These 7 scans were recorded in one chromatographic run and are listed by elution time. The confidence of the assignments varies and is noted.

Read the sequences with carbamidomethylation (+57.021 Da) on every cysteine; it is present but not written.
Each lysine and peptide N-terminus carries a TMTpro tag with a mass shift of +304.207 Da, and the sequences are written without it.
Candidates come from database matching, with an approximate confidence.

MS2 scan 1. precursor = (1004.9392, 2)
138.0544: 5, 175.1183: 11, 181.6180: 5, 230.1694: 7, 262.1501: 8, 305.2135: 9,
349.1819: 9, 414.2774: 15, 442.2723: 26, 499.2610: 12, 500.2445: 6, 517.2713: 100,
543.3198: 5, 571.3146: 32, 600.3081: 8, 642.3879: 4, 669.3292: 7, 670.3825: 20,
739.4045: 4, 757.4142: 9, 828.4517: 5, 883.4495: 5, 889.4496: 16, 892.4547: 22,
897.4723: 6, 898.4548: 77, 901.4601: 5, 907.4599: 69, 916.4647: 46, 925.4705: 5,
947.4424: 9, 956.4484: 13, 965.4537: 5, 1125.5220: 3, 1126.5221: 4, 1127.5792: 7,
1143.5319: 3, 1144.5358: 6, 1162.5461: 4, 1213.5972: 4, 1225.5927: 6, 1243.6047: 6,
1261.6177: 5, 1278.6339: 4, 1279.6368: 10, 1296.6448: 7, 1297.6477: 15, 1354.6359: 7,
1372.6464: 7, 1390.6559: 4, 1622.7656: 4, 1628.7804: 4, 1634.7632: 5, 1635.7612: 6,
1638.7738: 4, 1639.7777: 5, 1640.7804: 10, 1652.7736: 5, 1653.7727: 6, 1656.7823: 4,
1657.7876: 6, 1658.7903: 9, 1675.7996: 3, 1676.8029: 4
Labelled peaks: y1 = 175.1183, y2 = 262.1501, y3 = 349.1819, y5 = 517.2713, b1 = 442.2723, b2 = 571.3146, b3 = 670.3825, b4 = 757.4142, b5 = 828.4517, y5-18 = 499.2610, y5-17 = 500.2445, y6-98 = 600.3081, b4-18 = 739.4045, b6-98 = 897.4723, a1 = 414.2774, a2 = 543.3198, a3 = 642.3879, cleaved tag = 305.2135
Best match: HEVSAS(ph)TQST(ph)PASSR (confidence 60%); alternatively HEVSASTQS(ph)T(ph)PASSR (confidence 20%); alternatively HEVSAST(ph)QST(ph)PASSR (confidence 15%)

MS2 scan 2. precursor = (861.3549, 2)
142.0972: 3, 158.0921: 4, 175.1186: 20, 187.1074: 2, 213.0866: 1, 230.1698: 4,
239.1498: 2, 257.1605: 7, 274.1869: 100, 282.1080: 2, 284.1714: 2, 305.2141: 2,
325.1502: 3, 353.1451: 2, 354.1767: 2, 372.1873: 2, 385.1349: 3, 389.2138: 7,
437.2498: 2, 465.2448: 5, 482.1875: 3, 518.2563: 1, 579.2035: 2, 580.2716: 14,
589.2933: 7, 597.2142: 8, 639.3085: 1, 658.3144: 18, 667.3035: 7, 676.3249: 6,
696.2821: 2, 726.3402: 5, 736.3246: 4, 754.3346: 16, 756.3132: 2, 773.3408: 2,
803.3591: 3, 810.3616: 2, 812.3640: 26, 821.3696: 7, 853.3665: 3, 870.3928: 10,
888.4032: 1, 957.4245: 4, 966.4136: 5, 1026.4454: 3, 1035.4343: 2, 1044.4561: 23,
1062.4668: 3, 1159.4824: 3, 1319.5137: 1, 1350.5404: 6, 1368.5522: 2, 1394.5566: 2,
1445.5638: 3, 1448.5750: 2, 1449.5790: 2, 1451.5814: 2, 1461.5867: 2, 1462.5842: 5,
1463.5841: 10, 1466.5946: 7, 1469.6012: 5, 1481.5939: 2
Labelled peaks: y1 = 175.1186, y2 = 274.1869, y3 = 389.2138, y4 = 518.2563, y5 = 589.2933, b1 = 465.2448, b2 = 580.2716, b3 = 667.3035, b4 = 754.3346, b6 = 966.4136, y1-17 = 158.0921, y2-17 = 257.1605, y3-17 = 372.1873, y6-98 = 658.3144, y7-98 = 773.3408, y8-98 = 870.3928, y9-98 = 957.4245, y10-98 = 1044.4561, y11-98 = 1159.4824, b4-18 = 736.3246, b7-98 = 1035.4343, b10-98 = 1350.5404, a1 = 437.2498, a3 = 639.3085, a4 = 726.3402, precursor-98^2 = 812.3640, internal-PD = 213.0866, cleaved tag = 305.2141
Best match: CDSSPDS(ph)AEDVR (confidence 98%)
Modifications: phosphorylation on S7
Molecular formula: C58[13C]7H106N17[15N]2O31PS
Monoisotopic mass: 1720.6936 Da

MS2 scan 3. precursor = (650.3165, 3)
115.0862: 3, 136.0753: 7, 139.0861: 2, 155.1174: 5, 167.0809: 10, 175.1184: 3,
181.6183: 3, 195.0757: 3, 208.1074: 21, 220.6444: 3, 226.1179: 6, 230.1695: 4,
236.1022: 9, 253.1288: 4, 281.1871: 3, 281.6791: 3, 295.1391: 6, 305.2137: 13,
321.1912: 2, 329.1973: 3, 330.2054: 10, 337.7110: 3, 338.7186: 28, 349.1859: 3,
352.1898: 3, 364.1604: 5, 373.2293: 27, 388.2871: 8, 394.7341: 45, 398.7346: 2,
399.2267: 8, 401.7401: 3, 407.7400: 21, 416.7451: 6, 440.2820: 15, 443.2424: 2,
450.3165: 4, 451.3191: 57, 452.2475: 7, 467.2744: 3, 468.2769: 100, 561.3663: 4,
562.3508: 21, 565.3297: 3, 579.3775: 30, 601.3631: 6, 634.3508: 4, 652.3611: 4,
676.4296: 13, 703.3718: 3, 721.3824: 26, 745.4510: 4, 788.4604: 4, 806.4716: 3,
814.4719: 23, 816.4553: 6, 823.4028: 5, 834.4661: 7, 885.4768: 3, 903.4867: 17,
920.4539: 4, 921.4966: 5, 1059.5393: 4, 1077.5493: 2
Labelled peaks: y1 = 451.3191, y2 = 579.3775, y3 = 676.4296, y3^2 = 338.7186, b1 = 468.2769, b2 = 565.3297, b3 = 652.3611, y2-18 = 561.3663, y2-17 = 562.3508, y2-17^2 = 281.6791, y3-17^2 = 330.2054, y4-98 = 745.4510, y4-98^2 = 373.2293, y5-98^2 = 416.7451, b3-18 = 634.3508, b4-98 = 721.3824, b5-98 = 834.4661, b6-98 = 921.4966, a1 = 440.2820, internal-PQ = 226.1179, immonium Y = 136.0753, cleaved tag = 305.2137
Best match: YPSS(ph)ISSS(ph)PQK (confidence 75%); alternatively YPSSIS(ph)SS(ph)PQK (confidence 15%); alternatively YPS(ph)SISSS(ph)PQK (confidence 5%)

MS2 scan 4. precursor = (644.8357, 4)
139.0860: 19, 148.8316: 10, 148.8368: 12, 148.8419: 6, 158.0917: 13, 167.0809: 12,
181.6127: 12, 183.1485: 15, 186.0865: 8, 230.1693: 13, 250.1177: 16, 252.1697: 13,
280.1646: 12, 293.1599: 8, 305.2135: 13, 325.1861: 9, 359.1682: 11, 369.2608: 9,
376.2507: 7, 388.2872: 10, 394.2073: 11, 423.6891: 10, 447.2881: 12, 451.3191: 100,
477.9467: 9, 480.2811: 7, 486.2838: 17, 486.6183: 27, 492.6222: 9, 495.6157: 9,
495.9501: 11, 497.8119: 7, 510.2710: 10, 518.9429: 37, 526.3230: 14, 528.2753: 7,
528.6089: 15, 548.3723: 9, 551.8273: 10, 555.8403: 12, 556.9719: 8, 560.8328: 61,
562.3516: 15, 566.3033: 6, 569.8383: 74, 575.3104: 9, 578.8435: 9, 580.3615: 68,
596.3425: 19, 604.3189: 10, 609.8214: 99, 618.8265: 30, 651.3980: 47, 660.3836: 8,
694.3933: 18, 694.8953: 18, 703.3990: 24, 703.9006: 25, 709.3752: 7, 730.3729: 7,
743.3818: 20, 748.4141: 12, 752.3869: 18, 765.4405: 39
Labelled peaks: y1 = 451.3191, y2 = 580.3615, y3 = 651.3980, y4 = 765.4405, b1^2 = 369.2608, b5^2 = 575.3104, b6^2 = 618.8265, y2-18 = 562.3516, y4-17 = 748.4141, b3-98^2 = 447.2881, b4-98^2 = 497.8119, b5-98^2 = 526.3230, b5-18^2 = 566.3033, b6-98^2 = 569.8383, b6-18^2 = 609.8214, b9-98^2 = 752.3869, internal-NA-28 = 158.0917, internal-NA = 186.0865, internal-PLN = 325.1861, cleaved tag = 305.2135
Best match: KSS(ph)TGSPTS(ph)PLNAEK (confidence 50%); alternatively KS(ph)STGSPTS(ph)PLNAEK (confidence 25%); alternatively KSS(ph)TGS(ph)PTSPLNAEK (confidence 10%); alternatively KSS(ph)TGSPT(ph)SPLNAEK (confidence 5%)

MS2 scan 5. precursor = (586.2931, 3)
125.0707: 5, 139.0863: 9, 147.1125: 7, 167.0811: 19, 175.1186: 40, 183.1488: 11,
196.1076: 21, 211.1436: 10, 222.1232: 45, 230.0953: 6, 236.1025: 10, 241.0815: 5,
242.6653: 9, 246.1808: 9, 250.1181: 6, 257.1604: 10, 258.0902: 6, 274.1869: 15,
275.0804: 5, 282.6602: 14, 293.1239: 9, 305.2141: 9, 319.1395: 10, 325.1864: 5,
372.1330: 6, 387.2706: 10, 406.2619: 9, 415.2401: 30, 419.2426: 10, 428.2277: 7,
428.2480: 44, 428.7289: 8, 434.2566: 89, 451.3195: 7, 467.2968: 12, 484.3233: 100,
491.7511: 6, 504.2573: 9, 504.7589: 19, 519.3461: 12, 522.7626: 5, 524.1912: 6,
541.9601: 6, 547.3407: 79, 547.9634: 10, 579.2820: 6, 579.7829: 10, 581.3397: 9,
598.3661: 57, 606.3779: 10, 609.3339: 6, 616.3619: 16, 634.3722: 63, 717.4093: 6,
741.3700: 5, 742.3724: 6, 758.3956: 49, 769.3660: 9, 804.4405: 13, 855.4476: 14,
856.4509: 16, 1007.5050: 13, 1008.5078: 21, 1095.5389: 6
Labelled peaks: y1 = 175.1186, y2 = 274.1869, y3 = 387.2706, y4 = 484.3233, y4^2 = 242.6653, y5 = 598.3661, y6 = 758.3956, y7 = 855.4476, y7^2 = 428.2277, b1 = 434.2566, b2 = 547.3407, b3 = 634.3722, y2-17 = 257.1604, y4-17 = 467.2968, y5-17 = 581.3397, y6-17 = 741.3700, b3-18 = 616.3619, b4-18 = 717.4093, b5-98 = 804.4405, a1 = 406.2619, a2 = 519.3461, a3 = 606.3779, internal-PI-28 = 183.1488, internal-PI = 211.1436, internal-PC-28 = 230.0953, internal-PC = 258.0902, internal-CN = 275.0804, internal-NPI = 325.1864, internal-PCN = 372.1330, cleaved tag = 305.2141
Best match: ELSTS(ph)PCNPIVR (confidence 90%); alternatively ELST(ph)SPCNPIVR (confidence 10%)
Modifications: phosphorylation on S5
Molecular formula: C65[13C]7H123N18[15N]2O26PS
Monoisotopic mass: 1755.8551 Da
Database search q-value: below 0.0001

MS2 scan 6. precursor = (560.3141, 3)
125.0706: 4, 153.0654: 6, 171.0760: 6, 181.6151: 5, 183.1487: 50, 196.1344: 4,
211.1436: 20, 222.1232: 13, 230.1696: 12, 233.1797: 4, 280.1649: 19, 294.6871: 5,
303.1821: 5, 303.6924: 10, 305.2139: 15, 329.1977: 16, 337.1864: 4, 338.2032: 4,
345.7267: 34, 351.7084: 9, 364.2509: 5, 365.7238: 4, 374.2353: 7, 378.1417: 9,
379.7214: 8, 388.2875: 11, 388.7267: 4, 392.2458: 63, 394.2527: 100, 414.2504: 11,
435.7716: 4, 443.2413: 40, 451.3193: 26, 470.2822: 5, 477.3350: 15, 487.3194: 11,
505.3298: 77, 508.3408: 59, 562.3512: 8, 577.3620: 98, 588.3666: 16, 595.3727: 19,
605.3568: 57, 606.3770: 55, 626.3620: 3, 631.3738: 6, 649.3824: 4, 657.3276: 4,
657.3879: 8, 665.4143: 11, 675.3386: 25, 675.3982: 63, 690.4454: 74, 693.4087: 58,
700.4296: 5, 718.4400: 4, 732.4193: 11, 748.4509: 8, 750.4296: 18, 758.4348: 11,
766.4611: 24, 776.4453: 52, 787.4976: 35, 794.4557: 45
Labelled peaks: y1 = 451.3193, y2 = 508.3408, y3 = 675.3386, y5^2 = 443.2413, b1 = 392.2458, b2 = 505.3298, b3 = 606.3770, b4 = 693.4087, b5 = 794.4557, y3-98 = 577.3620, y3-18 = 657.3276, y4-98 = 690.4454, y4-98^2 = 345.7267, y5-98 = 787.4976, y5-98^2 = 394.2527, b2-18 = 487.3194, b3-18 = 588.3666, b4-18 = 675.3982, b5-18 = 776.4453, a1 = 364.2509, a2 = 477.3350, a4 = 665.4143, a5 = 766.4611, internal-PL-28 = 183.1487, internal-PL = 211.1436, internal-PLS(ph) = 378.1417, cleaved tag = 305.2139
Best match: SITSTPLS(ph)GK (confidence 99%)
Modifications: phosphorylation on S8
Molecular formula: C58[13C]14H126N13[15N]4O25P
Monoisotopic mass: 1677.9199 Da
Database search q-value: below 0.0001

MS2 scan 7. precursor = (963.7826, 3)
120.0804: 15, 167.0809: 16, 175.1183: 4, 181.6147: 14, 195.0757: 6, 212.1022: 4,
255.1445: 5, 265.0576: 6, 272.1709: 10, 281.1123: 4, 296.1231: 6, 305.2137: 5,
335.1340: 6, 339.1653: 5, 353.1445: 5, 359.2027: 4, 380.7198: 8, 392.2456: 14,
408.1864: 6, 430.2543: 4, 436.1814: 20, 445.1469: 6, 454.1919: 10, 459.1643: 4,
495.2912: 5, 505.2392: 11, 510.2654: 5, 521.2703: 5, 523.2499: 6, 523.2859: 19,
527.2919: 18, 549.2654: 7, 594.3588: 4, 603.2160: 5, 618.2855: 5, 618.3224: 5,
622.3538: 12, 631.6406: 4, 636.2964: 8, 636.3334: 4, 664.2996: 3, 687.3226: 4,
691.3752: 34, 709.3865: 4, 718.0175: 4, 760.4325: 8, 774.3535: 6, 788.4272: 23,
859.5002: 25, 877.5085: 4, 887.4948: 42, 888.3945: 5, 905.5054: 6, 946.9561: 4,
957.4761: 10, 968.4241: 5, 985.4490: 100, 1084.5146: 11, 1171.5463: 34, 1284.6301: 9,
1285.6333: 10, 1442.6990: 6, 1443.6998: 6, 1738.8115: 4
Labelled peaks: y1 = 175.1183, y2 = 272.1709, y3 = 359.2027, y5 = 527.2919, y6 = 687.3226, y7 = 774.3535, y8 = 888.3945, y9 = 985.4490, y10 = 1084.5146, y11 = 1171.5463, y12 = 1284.6301, y14 = 1442.6990, b1 = 392.2456, b2 = 523.2859, b3 = 622.3538, b4 = 709.3865, b6 = 905.5054, y2-17 = 255.1445, y5-17 = 510.2654, y9-17 = 968.4241, b4-18 = 691.3752, b5-18 = 788.4272, b6-18 = 887.4948, a2 = 495.2912, a3 = 594.3588, a6 = 877.5085, internal-PN = 212.1022, internal-PS(ph) = 265.0576, internal-PNSC = 459.1643, cleaved tag = 305.2137, y12 13C = 1285.6333, y14 13C = 1443.6998
Best match: SMVSPVPS(ph)PT(ph)GTISVPNSCPASPR (confidence 45%); alternatively SMVS(ph)PVPS(ph)PTGTISVPNSCPASPR (confidence 45%)

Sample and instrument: This sample is of Homo sapiens origin. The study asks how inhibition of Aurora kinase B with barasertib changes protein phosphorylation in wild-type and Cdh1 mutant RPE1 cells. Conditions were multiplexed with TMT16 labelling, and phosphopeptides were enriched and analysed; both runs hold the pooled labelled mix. Recorded for this sample: strain: RPE1; material: cells; tmt mix: wild type and Cdh1 mutant, barasertib and untreated. Cleavage enzyme: trypsin. The fragmentation method was HCD, and the measurements were made on Orbitrap Eclipse.